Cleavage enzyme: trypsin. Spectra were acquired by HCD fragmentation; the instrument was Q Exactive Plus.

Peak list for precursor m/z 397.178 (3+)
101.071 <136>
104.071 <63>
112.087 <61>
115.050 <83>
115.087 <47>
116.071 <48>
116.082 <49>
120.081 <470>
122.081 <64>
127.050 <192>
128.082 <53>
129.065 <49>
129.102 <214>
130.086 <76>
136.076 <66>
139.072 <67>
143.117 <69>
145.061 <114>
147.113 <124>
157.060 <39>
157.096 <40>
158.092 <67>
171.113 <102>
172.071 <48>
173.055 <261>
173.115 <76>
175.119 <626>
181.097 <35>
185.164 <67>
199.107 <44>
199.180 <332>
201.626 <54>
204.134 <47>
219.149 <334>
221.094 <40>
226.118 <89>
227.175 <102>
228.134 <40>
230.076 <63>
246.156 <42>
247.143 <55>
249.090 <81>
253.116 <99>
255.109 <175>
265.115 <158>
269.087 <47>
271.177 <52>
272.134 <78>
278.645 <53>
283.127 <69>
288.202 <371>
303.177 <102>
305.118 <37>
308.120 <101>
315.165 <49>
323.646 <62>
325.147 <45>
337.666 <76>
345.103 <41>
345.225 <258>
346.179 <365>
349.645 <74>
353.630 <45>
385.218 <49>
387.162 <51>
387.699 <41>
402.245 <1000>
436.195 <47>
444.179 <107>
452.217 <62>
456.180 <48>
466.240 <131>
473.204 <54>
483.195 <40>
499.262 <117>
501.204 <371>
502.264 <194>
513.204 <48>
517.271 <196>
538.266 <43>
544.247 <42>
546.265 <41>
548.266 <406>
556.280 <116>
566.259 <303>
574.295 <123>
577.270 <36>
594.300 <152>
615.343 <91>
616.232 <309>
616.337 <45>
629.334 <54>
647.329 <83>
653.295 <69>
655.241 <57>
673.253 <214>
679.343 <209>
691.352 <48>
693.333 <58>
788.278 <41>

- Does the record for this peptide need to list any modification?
  The answer is no.

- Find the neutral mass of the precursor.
  (m/z − 1.00728) × 3 = 1188.512 Da.

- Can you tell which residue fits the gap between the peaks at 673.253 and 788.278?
  Gap: 115.025 | Match: aspartate (D) | Residue mass: 115.027

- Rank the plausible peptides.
  DRDGGDGDGGLR
Conf.: 99%

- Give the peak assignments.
  112.087	imm. R-NH3
158.092	y1-NH3
173.115	y3 2+
175.119	y1
201.626	y4 2+
228.134	internal GGL
230.076	internal DGG
255.109	b2-NH3
271.177	y2-NH3
272.134	b2
278.645	y6-H2O 2+
288.202	y2
345.103	internal DGGD
345.225	y3
385.218	y4-NH3
387.162	b3
402.245	y4
444.179	b4
483.195	b5-H2O
499.262	y5-H2O
501.204	b5
517.271	y5
556.280	y6-H2O
574.295	y6
616.232	b6
655.241	b7-H2O
673.253	b7
788.278	b8

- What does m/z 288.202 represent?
  The peak at m/z 288.202 belongs to y2, i.e. the last 2 residues (LR), charge 1+.

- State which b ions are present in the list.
  b2, b3, b4, b5, b6, b7 and b8.

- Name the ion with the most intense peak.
  m/z 402.245 corresponds to y4, i.e. the last 4 residues (GGLR), charge 1+.